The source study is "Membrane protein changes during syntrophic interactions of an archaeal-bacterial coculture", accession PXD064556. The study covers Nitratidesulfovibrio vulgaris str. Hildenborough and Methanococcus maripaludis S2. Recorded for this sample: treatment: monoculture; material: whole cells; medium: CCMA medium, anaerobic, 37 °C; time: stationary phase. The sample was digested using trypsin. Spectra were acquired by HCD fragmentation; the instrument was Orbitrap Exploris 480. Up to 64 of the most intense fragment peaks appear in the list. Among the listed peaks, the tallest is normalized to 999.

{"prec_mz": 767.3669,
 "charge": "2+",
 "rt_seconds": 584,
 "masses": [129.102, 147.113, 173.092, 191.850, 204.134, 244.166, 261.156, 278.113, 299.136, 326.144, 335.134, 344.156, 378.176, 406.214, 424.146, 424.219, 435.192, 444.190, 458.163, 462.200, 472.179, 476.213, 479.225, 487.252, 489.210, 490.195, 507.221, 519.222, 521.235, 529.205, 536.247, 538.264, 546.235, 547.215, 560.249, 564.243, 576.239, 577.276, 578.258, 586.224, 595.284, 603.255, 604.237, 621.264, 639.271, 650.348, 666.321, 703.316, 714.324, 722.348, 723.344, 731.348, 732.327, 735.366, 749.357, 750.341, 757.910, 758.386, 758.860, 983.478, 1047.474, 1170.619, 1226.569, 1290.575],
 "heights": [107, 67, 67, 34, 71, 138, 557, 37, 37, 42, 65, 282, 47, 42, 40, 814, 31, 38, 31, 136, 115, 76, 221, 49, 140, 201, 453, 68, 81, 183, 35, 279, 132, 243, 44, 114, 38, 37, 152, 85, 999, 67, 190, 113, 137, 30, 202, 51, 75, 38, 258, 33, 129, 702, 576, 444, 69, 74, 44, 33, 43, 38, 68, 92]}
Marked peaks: {"129.10": "y1-H2O", "147.11": "y1", "244.17": "y2", "487.25": "y4", "735.37": "p-CH4SO²⁺", "758.86": "p-NH3²⁺", "983.48": "b9-CH4SO", "1047.47": "b9", "1170.62": "y10", "1226.57": "b11-CH4SO", "1290.58": "b11"}
Top hit: SM(ox)EVIAREDENPK, probability 90%
Theoretical neutral mass: 1532.7141 Da | Precursor error: +3.4 ppm | Precursor neutral mass: 1532.719 Da